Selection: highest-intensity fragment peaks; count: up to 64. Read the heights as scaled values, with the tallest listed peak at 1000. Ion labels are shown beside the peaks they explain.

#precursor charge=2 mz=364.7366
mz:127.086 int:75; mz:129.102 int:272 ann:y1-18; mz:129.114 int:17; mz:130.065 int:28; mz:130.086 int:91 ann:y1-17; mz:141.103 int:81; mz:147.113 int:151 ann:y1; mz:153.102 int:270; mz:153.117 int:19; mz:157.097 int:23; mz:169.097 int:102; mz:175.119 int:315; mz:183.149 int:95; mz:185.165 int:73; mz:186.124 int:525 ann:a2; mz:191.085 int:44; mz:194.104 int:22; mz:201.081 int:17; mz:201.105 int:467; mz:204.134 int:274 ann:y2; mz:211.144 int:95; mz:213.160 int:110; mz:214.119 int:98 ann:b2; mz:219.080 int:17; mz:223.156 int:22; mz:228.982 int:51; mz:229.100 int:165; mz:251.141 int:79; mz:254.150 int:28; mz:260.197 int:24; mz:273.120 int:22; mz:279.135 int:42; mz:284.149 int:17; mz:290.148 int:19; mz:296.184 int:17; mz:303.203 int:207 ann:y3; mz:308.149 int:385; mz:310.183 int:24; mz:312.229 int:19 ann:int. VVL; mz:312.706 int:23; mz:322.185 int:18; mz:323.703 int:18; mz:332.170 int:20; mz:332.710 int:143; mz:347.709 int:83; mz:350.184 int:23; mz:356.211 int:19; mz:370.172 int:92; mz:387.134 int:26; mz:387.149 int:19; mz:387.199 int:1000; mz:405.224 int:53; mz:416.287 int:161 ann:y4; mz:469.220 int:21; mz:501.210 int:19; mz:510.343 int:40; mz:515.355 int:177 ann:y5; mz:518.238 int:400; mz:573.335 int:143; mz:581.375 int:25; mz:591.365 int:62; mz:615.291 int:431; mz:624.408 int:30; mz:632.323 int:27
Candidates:
#1 NVVLVGK, confident
Monoisotopic mass: 727.4592 Da
Precursor mass error: -0.8 ppm
Backbone bonds with an ion: 5 of 6
Measured neutral mass: 727.459 Da
Cleavage: one end was not made by the enzyme
Stretches of unproven order: N1-V2

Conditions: Conditions of this sample: organism: Metallosphaera javensis; material: whole cells; treatment: none (host monoculture). Peptides were produced with trypsin as the protease. Mass spectrometer: Orbitrap Exploris 480. Fragmentation method: HCD.